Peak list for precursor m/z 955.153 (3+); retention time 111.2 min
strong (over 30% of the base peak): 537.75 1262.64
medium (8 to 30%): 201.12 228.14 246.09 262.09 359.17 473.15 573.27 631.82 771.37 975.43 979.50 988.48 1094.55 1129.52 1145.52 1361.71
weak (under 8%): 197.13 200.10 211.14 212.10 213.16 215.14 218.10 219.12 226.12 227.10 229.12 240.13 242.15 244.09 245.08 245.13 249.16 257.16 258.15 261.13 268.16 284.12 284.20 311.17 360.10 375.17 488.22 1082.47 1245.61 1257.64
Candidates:
- NM(ox)ISGAAQADVALLMVPADGNFTTAIQK (90%)
Modified residues: oxidation on M2 | Molecular formula: C123H203N33O41S2 | Intensity explained: 54% | Protein match: Tr-type G domain-containing protein (PANT1444_LOCUS10410, A0A7S0ELL7) | Organism: Phaeocystis antarctica | Stretches of unproven order: N1-M2, S4-D10, V11-A12, L13-M15, P17-A18, G20-K28
Fragment annotation: VP internal (197.13), AQ internal (200.10), IS internal (201.12), IQ internal (242.15), ADG internal (244.09), y2-H2O (257.16), y2-NH3 (258.15), M(ox)I internal (261.13), b2 (262.09), VPA internal (268.16), PAD internal (284.12), VAL internal (284.20), b3-CH4SO (311.17), b3 (375.17), y12++ (631.82), b10 (975.43), y9 (979.50), y10 (1094.55), b12 (1145.52), y12-NH3 (1245.61), y12 (1262.64), y13 (1361.71)

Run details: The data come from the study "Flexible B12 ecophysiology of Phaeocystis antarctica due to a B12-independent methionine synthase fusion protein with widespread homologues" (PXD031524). Sample source (organism): Phaeocystis antarctica. The peptides result from digestion with trypsin. The instrument in this experiment was Q Exactive.